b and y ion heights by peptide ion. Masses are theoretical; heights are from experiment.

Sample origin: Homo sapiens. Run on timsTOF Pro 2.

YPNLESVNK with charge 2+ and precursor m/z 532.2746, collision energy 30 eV
```
447.256[100] <y4+>
488.250[31] <b4+>
576.299[35] <y5+>
689.383[6] <y6+>
803.426[23] <y7+>
900.479[35] <y8+>
917.436[40] <b8+>
```

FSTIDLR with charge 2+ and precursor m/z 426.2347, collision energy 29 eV
```
288.203[27] <y2+>
403.230[100] <y3+>
516.314[32] <y4+>
617.362[86] <y5+>
704.394[58] <y6+>
```

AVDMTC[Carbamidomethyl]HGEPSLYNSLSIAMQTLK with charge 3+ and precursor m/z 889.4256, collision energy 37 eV
```
446.252[52] <y8++>
489.303[55] <y4+>
501.194[100] <b9++>
620.344[44] <y5+>
691.381[44] <y6+>
788.332[29] <b14++>
804.465[64] <y7+>
872.339[55] <b8+>
891.497[58] <y8+>
931.906[52] <b17++>
1001.382[38] <b9+>
1004.581[42] <y9+>
1089.487[37] <b20++>
1091.613[39] <y10+>
1098.434[10] <b10+>
1205.656[31] <y11+>
1248.582[31] <y22++>
1298.550[18] <b12+>
1461.614[26] <b13+>
```

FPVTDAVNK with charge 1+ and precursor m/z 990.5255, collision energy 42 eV
```
245.128[100] <b2+>
344.197[34] <b3+>
431.261[79] <y4+>
560.271[86] <b5+>
631.309[69] <b6+>
647.336[46] <y6+>
730.377[87] <b7+>
844.420[63] <b8+>
```

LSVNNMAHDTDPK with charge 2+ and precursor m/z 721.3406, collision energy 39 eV
```
244.166[98] <y2+>
460.240[66] <y4+>
528.278[79] <b5+>
575.267[53] <y5+>
712.326[57] <y6+>
783.363[46] <y7+>
914.404[63] <y8+>
1028.447[45] <y9+>
1142.490[100] <y10+>
1198.516[42] <b11+>
```

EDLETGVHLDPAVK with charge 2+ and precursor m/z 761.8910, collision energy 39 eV
```
245.077[66] <b2+>
358.161[34] <b3+>
414.271[100] <y4+>
487.203[33] <b4+>
529.298[29] <y5+>
642.382[46] <y6+>
645.273[28] <b6+>
744.341[27] <b7+>
779.441[41] <y7+>
878.509[48] <y8+>
881.400[20] <b8+>
935.531[41] <y9+>
994.484[44] <b9+>
1036.579[19] <y10+>
1109.511[31] <b10+>
1165.621[38] <y11+>
1278.705[15] <y12+>
1376.669[20] <b13+>
```

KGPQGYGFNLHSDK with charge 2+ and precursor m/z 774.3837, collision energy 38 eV
```
349.172[100] <y3+>
486.231[68] <y4+>
599.315[36] <y5+>
713.358[52] <y6+>
835.410[40] <b8+>
860.426[22] <y7+>
917.448[46] <y8+>
949.453[14] <b9+>
1062.537[22] <b10+>
1080.511[73] <y9+>
1137.532[53] <y10+>
1199.596[37] <b11+>
1265.591[23] <y11+>
1419.665[9] <y13+>
```

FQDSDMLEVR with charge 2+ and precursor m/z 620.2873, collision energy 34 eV
```
274.187[60] <y2+>
391.161[28] <b3+>
403.230[38] <y3+>
478.193[40] <b4+>
516.314[46] <y4+>
593.220[40] <b5+>
647.354[70] <y5+>
762.381[60] <y6+>
849.413[100] <y7+>
964.440[66] <y8+>
1092.499[20] <y9+>
```

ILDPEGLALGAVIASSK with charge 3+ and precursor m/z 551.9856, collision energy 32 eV
```
321.177[72] <y3+>
392.214[65] <y4+>
505.298[78] <y5+>
604.366[33] <y6+>
608.351[5] <y13++>
625.319[47] <b6+>
675.404[40] <y7+>
714.391[48] <y15++>
732.425[95] <y8+>
738.403[88] <b7+>
809.440[100] <b8+>
845.509[34] <y9+>
916.546[44] <y10+>
```

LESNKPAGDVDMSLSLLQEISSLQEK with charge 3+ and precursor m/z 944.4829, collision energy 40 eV
```
276.155[28] <y2+>
404.214[28] <y3+>
444.209[10] <b4+>
517.298[24] <y4+>
563.772[25] <b11++>
587.819[46] <y10++>
604.330[25] <y5+>
672.809[59] <b13++>
691.362[100] <y6+>
729.351[23] <b14++>
740.394[52] <b7+>
744.419[32] <y13++>
772.867[40] <b15++>
804.446[29] <y7+>
829.409[29] <b16++>
885.951[52] <b17++>
912.442[12] <b9+>
933.489[28] <y8+>
949.980[28] <b18++>
1011.511[11] <b10+>
1014.501[33] <b19++>
1061.547[56] <y9+>
1071.043[46] <b20++>
1126.537[18] <b11+>
1174.631[17] <y10+>
1257.578[45] <b12+>
1287.715[12] <y11+>
1344.610[28] <b13+>
1657.810[19] <b16+>
```